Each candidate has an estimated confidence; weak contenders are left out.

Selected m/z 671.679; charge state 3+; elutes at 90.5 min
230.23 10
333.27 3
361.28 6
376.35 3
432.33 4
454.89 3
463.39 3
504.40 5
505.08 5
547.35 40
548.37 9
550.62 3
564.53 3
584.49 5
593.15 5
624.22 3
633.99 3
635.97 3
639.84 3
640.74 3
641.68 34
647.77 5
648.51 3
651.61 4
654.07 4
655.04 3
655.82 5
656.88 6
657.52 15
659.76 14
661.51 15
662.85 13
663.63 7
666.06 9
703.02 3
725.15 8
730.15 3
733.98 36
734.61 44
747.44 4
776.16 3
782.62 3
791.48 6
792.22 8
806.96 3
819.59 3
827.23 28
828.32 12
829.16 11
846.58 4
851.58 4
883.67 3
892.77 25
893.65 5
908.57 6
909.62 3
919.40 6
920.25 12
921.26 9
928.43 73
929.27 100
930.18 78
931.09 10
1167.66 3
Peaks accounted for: no assignments
Match: no confident match
Observed mass: 2012.015 Da

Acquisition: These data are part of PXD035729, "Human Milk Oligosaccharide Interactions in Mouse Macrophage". Sample organism: Mus musculus. Peptides were generated by digestion with trypsin. Fragmentation was carried out by CID. Fragment tolerance: 0.5 m/z.